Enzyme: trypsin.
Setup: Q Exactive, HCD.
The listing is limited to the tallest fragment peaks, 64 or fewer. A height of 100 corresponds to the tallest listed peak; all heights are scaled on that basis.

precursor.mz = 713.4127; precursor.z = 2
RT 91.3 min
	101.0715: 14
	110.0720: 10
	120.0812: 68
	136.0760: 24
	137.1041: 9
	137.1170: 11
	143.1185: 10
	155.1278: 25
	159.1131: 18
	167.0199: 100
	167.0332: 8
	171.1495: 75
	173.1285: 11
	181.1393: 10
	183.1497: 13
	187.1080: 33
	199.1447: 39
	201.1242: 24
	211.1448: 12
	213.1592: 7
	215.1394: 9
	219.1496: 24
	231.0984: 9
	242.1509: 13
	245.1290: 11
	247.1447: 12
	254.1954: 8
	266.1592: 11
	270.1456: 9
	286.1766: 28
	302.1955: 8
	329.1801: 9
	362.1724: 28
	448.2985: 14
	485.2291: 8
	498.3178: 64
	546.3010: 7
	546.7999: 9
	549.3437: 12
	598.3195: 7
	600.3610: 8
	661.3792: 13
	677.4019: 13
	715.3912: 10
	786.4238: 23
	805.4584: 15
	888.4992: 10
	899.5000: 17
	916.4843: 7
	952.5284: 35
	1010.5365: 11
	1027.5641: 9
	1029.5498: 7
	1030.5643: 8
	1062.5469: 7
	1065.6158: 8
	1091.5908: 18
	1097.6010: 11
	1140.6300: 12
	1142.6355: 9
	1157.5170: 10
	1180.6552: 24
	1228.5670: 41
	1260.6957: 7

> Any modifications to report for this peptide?
Yes, the peptide bears a heavy SILAC label on K13.

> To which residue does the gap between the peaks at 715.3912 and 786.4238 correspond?
The gap equals 71.0326 and corresponds to alanine (A), which has a residue mass of 71.0371.

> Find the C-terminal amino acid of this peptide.
Lysine (K).

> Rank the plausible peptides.
1) SVVLQLADGQIFK[Label:13C(6)15N(2)]: 0.99

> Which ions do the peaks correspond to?
155.1278: y1
302.1955: y2
600.3610: y5
715.3912: y6
786.4238: y7
899.5000: y8
1027.5641: y9
187.1080: b2
286.1766: b3
137.1170: y1-18
1010.5365: y9-17
661.3792: y12-17(2+)
159.1131: a2
101.0715: imm Q
120.0812: imm F

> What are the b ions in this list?
b2 and b3.

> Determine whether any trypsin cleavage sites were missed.
No missed sites.

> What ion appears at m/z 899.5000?
Peak at m/z 899.5000, assigned y8: the last 8 residues (LADGQIFK), charge 1+.